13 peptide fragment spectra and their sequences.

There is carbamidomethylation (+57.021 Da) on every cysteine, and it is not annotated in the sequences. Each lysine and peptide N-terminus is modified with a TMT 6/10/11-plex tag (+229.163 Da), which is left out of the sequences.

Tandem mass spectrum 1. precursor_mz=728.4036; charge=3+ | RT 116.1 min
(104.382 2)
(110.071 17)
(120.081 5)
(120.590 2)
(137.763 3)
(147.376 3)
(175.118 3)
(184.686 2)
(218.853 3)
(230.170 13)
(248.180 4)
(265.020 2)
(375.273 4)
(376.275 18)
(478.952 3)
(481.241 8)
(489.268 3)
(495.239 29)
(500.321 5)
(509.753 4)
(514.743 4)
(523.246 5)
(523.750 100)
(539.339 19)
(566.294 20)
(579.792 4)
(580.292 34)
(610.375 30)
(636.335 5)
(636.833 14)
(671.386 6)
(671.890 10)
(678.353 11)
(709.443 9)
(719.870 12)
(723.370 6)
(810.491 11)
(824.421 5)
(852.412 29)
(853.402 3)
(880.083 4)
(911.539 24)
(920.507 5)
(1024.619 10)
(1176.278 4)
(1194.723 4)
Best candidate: CVFSEHGLLTTVAYK [very high, 99%]
What each peak is: 110.07 (immonium H), 120.08 (immonium F), 230.17 (whole tag), 376.28 (y1), 489.27 (b2), 495.24 (b6++), 514.74 (b7-H2O++), 523.75 (b7++), 539.34 (y2), 580.29 (b8++), 610.38 (y3), 636.34 (b3), 636.83 (b9++), 678.35 (b10-H2O++), 709.44 (y4), 723.37 (b4), 810.49 (y5), 824.42 (a5), 852.41 (b5), 911.54 (y6), 1024.62 (y7), 1194.72 (y9)

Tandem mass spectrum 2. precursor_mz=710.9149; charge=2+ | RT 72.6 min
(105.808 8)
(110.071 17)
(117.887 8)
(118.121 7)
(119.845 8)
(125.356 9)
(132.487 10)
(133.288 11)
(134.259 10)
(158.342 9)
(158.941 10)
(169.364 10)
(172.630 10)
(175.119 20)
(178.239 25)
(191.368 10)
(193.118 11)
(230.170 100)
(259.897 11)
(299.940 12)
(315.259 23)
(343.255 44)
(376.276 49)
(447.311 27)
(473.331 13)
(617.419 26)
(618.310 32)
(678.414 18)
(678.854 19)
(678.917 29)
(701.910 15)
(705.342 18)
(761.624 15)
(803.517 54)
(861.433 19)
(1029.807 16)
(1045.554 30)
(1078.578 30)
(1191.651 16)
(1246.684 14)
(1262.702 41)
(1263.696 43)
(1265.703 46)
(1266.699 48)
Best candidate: ICDSVGLAK [very high, 99%]
What each peak is: 230.17 (whole tag), 315.26 (a1), 343.26 (b1), 376.28 (y1), 447.31 (y2), 617.42 (y4), 618.31 (b3), 701.91 (p-H2O++), 705.34 (b4), 803.52 (y6), 861.43 (b6), 1045.55 (b8), 1078.58 (y8)

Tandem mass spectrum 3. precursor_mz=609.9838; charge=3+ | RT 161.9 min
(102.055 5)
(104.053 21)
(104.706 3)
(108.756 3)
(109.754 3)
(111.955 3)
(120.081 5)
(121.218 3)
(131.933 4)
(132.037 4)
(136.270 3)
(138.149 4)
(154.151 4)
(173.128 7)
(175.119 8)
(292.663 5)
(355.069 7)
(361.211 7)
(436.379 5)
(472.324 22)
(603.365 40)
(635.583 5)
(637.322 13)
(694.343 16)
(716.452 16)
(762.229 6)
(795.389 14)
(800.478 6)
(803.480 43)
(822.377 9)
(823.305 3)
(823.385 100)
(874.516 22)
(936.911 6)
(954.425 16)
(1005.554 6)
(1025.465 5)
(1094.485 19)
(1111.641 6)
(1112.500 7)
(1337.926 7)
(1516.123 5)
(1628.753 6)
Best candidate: MFEGEMASLMAILR [very high, 99%]
What each peak is: 102.06 (immonium E), 104.05 (immonium M), 120.08 (immonium F), 175.12 (y1), 361.21 (b1), 472.32 (y4), 603.37 (y5), 637.32 (b3), 694.34 (b4), 716.45 (y6), 795.39 (a5), 803.48 (y7), 823.39 (b5), 874.52 (y8), 954.43 (b6), 1005.55 (y9), 1025.47 (b7), 1094.49 (b8-H2O), 1112.50 (b8)

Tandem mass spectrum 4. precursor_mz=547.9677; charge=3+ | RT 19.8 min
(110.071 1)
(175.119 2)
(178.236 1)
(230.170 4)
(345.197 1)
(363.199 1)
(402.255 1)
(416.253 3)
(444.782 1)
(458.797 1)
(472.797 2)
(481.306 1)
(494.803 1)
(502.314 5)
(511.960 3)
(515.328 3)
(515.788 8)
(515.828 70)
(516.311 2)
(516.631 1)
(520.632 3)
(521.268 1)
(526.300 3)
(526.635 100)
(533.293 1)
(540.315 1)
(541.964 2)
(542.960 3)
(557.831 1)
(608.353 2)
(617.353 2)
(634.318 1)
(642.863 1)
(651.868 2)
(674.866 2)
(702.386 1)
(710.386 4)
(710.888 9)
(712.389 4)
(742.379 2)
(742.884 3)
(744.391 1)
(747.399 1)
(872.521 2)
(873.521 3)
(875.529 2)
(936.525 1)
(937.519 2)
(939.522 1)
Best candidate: DKEISM[Oxidation]TSTR [high, 90%]
What each peak is: 175.12 (y1), 230.17 (whole tag), 345.20 (b1), 363.20 (y3), 416.25 (b3++), 472.80 (b4++), 516.31 (b5++), 526.64 (p-CH4SO+++), 541.96 (p-H2O+++), 634.32 (y6-CH4SO), 674.87 (b8-H2O++), 747.40 (y7-CH4SO)

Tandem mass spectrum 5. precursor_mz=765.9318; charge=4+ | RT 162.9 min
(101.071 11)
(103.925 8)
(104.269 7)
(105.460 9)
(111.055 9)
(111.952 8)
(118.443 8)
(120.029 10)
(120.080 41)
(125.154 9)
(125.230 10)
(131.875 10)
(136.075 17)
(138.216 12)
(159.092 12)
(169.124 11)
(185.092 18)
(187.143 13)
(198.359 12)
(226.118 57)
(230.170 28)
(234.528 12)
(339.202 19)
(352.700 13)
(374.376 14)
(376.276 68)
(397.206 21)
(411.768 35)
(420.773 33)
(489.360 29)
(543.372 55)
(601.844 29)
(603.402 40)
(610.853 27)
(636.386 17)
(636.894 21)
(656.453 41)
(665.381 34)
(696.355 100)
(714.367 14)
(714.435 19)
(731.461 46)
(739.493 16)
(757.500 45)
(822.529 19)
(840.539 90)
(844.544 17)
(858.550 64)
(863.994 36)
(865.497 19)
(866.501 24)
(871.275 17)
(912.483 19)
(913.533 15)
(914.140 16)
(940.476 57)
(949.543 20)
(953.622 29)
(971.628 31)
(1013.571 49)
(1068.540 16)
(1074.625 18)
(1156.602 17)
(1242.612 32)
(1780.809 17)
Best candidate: SLLLTTIPQIGSMEWSETLQNLK [very high, 99%]
What each peak is: 101.07 (immonium Q), 159.09 (immonium W), 230.17 (whole tag), 339.20 (int(IPQ)), 376.28 (y1), 489.36 (y2), 543.37 (b3), 603.40 (y3), 656.45 (b4), 714.44 (y4-NH3), 731.46 (y4), 739.49 (b5-H2O), 757.50 (b5), 840.54 (b6-H2O), 844.54 (y5), 858.55 (b6), 953.62 (b7-H2O), 971.63 (b7), 1074.63 (y7)

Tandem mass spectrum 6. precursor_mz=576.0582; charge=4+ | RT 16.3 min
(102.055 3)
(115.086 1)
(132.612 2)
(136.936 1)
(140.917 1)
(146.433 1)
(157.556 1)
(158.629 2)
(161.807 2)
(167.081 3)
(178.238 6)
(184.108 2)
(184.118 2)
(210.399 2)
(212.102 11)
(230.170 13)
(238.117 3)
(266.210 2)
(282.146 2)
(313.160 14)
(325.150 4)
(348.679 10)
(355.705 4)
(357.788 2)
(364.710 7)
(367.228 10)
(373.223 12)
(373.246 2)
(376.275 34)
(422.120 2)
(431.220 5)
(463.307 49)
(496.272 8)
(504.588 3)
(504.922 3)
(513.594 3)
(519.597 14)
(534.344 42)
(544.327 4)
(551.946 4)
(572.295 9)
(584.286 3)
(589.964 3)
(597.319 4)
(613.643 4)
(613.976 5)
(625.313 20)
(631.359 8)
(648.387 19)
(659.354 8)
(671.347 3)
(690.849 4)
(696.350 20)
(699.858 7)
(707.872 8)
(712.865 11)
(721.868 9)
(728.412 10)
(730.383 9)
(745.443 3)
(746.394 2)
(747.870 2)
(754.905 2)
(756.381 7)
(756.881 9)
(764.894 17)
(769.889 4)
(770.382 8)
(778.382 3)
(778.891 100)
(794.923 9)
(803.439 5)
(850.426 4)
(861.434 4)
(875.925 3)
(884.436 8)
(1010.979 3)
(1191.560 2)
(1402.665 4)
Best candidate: HEEAPGHRPTTNPNASK [very high, 99%]
What each peak is: 102.06 (immonium E), 184.11 (int(NP-CO)), 184.12 (b1++), 212.10 (int(NP)), 230.17 (whole tag), 313.16 (b3++), 348.68 (b4++), 364.71 (y5-NH3++), 367.23 (b1), 373.22 (y5++), 376.28 (y1), 463.31 (y2), 496.27 (b2), 519.60 (b12+++), 534.34 (y3), 551.95 (b13+++), 572.30 (b8++), 589.96 (b14+++), 597.32 (a3), 613.64 (b15+++), 613.98 (b15+++ isotope), 625.31 (b3), 631.36 (y4-NH3), 648.39 (y4), 671.35 (b10++), 696.35 (b4), 712.87 (b11-H2O++), 721.87 (b11++), 728.41 (y5-NH3), 745.44 (y5), 746.39 (y12-NH3++), 754.91 (y12++), 769.89 (b12-H2O++), 770.38 (b12-NH3++), 778.89 (b12++), 794.92 (y13-NH3++), 803.44 (y13++), 850.43 (b6), 875.93 (b14-NH3++), 884.44 (b14++)

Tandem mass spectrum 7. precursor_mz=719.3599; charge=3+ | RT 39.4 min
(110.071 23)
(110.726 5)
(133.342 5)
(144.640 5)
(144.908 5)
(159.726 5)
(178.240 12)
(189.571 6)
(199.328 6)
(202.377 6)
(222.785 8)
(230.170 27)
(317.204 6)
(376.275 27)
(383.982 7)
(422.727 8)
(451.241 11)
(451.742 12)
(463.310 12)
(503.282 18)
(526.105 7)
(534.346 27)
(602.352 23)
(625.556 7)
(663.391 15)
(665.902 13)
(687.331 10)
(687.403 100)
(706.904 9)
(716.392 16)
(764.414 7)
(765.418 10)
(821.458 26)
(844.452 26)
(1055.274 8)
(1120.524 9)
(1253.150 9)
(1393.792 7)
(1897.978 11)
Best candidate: SWVNQM[Oxidation]ESQTGEASK [very high, 99%]
What each peak is: 230.17 (whole tag), 317.20 (b1), 376.28 (y1), 463.31 (y2), 503.28 (b2), 534.35 (y3), 602.35 (b3), 663.39 (y4), 716.39 (b4), 821.46 (y6), 844.45 (b5), 1120.52 (b7)

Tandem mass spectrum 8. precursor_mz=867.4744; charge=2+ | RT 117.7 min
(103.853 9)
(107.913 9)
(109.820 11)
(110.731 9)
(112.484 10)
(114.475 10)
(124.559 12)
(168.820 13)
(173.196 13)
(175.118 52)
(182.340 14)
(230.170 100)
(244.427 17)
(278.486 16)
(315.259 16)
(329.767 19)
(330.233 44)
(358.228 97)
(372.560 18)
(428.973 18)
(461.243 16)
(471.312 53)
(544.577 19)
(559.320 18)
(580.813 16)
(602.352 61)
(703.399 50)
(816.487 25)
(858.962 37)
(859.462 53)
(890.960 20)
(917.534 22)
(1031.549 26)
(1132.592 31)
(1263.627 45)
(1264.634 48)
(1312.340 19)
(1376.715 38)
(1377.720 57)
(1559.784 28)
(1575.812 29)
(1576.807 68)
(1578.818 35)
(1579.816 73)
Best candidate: QLMTLTNELSQAR [very high, 99%]
What each peak is: 175.12 (y1), 230.17 (whole tag), 330.23 (a1), 358.23 (b1), 461.24 (y4), 471.31 (b2), 602.35 (b3), 703.40 (b4), 816.49 (b5), 858.96 (p-NH3++), 859.46 (p-NH3++ isotope), 917.53 (b6), 1031.55 (y9), 1132.59 (y10), 1263.63 (y11), 1264.63 (y11 isotope), 1376.72 (y12), 1377.72 (y12 isotope)

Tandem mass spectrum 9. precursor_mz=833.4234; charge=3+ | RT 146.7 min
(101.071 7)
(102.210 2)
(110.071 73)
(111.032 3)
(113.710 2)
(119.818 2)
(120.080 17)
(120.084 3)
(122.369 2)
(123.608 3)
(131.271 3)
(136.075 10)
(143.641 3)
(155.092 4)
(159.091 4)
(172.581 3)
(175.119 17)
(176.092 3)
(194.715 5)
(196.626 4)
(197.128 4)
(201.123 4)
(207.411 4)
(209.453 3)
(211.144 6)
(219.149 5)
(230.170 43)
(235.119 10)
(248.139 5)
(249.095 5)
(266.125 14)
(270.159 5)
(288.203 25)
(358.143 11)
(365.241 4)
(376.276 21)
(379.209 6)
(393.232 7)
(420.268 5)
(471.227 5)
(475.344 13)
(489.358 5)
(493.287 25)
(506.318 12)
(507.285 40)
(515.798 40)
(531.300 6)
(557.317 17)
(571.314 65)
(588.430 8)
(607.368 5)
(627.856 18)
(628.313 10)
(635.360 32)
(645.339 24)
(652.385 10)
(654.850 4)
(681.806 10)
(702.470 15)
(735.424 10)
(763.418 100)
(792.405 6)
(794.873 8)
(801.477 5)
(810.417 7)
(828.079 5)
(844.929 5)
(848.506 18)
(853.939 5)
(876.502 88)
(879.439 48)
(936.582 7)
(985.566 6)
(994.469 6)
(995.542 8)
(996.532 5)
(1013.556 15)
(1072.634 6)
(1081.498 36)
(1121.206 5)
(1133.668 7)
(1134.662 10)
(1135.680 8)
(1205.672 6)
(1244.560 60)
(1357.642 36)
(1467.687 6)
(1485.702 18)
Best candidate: YLEQLHQLYSDSFPMELR [very high, 99%]
What each peak is: 101.07 (immonium Q), 110.07 (immonium H), 120.08 (immonium F), 136.08 (immonium Y), 175.12 (y1), 230.17 (whole tag), 266.13 (int(HQ)), 288.20 (y2), 358.14 (int(PME)), 365.24 (a1), 379.21 (int(QLH)), 393.23 (b1), 471.23 (int(PMEL)), 506.32 (b2), 507.29 (b6++), 571.31 (b7++), 607.37 (a3), 627.86 (b8++), 628.31 (y5-NH3), 635.36 (b3), 645.34 (y5), 735.42 (a4), 763.42 (b4), 792.41 (y6), 810.42 (b11++), 844.93 (b12-H2O++), 848.51 (a5), 853.94 (b12++), 876.50 (b5), 879.44 (y7), 985.57 (a6), 994.47 (y8), 995.54 (b6-H2O), 996.53 (b6-NH3), 1013.56 (b6), 1081.50 (y9), 1244.56 (y10), 1357.64 (y11), 1467.69 (y12-H2O), 1485.70 (y12)

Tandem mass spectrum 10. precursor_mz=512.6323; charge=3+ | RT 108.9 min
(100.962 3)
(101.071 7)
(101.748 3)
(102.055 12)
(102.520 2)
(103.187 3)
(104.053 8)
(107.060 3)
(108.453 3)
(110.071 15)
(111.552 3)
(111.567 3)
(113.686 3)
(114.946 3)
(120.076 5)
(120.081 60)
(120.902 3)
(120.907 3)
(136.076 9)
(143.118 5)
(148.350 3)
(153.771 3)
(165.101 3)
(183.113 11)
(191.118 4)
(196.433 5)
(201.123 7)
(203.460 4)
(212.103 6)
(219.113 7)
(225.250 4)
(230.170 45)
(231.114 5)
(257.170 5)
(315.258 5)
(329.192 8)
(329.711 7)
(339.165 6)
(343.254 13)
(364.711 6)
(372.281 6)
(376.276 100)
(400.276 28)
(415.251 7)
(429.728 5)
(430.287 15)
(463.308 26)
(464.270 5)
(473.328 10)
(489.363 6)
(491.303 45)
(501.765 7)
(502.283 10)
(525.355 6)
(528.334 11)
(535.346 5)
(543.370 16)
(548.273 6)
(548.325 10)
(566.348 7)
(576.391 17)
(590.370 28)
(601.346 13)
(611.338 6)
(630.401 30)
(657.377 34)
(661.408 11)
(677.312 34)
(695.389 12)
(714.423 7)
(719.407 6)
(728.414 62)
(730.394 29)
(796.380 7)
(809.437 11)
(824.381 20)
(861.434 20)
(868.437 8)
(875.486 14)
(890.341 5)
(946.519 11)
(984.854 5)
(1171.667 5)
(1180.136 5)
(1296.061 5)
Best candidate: ANLEAFAVDK [very high, 99%]
What each peak is: 102.06 (immonium E), 120.08 (immonium F), 230.17 (whole tag), 376.28 (y1), 415.25 (b2), 491.30 (y2), 528.33 (b3), 590.37 (y3), 657.38 (b4), 661.41 (y4), 728.41 (b5), 875.49 (b6), 946.52 (b7)

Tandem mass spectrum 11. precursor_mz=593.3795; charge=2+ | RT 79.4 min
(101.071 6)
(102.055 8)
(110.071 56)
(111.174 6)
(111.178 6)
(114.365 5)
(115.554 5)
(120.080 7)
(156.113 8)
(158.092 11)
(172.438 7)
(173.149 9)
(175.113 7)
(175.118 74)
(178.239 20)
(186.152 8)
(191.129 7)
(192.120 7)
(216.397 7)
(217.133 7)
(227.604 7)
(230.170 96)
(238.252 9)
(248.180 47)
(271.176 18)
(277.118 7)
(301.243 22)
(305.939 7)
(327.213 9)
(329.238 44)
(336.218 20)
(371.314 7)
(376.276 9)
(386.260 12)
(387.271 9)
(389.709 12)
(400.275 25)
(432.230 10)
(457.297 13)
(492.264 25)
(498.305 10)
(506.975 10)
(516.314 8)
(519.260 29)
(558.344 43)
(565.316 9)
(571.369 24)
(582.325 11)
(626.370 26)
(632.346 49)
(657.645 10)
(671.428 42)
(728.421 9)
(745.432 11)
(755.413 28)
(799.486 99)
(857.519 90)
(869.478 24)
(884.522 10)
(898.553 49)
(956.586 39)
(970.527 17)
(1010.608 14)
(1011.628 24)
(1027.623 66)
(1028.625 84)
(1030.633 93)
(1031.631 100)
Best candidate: VGATLQVLR [very high, 99%]
What each peak is: 101.07 (immonium Q), 158.09 (y1-NH3), 175.12 (y1), 230.17 (whole tag), 271.18 (y2-NH3), 301.24 (a1), 329.24 (b1), 386.26 (b2), 387.27 (y3), 457.30 (b3), 498.31 (y4-NH3), 558.34 (b4), 671.43 (b5), 799.49 (b6), 857.52 (y8), 898.55 (b7)

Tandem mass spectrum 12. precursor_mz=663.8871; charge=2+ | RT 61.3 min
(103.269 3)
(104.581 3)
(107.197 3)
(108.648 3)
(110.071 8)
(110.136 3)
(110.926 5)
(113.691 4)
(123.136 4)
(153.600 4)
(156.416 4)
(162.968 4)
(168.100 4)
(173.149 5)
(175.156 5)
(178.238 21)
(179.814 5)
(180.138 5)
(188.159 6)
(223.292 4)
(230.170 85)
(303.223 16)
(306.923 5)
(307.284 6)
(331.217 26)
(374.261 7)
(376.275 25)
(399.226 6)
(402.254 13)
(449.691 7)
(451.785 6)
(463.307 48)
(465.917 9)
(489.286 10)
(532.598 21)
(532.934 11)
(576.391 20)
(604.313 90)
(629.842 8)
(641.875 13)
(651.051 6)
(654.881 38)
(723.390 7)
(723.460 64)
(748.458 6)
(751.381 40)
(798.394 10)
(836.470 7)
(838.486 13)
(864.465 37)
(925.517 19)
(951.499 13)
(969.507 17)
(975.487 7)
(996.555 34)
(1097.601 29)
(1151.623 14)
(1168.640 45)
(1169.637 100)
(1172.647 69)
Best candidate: TASDFISK [very high, 99%]
What each peak is: 230.17 (whole tag), 303.22 (a1), 331.22 (b1), 374.26 (a2), 376.28 (y1), 402.25 (b2), 463.31 (y2), 489.29 (b3), 576.39 (y3), 604.31 (b4), 654.88 (p-H2O++), 723.39 (a5), 723.46 (y4), 751.38 (b5), 836.47 (a6), 838.49 (y5), 864.47 (b6), 925.52 (y6), 951.50 (b7), 996.56 (y7)

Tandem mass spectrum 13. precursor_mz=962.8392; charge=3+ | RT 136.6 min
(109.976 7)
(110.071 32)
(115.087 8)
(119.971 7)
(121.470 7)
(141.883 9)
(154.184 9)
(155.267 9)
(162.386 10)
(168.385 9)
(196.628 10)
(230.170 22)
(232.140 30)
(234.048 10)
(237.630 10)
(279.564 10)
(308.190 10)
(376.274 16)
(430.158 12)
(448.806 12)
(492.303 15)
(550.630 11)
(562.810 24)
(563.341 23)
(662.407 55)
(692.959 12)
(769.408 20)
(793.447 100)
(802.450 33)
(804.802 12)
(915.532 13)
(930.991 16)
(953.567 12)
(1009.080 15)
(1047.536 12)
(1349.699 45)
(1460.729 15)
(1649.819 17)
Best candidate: YVAVMPPHIGDQPLTGAYSVTLDGR [high, 90%]
What each peak is: 110.07 (immonium H), 230.17 (whole tag), 232.14 (y2), 492.30 (b2), 562.81 (b8++), 563.34 (b3), 662.41 (b4), 769.41 (b12++), 793.45 (b5), 1047.54 (y20++), 1349.70 (y13), 1460.73 (y14-NH3), 1649.82 (y16)

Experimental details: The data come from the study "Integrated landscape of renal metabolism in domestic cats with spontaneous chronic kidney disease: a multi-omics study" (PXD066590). This one is from Felis catus. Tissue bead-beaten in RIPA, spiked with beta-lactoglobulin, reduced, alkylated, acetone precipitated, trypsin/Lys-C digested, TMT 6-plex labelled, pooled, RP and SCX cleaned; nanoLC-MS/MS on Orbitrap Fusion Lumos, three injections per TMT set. The sample: material: kidney medulla. The digesting enzyme was trypsin. The measurements were made on Orbitrap Fusion Lumos.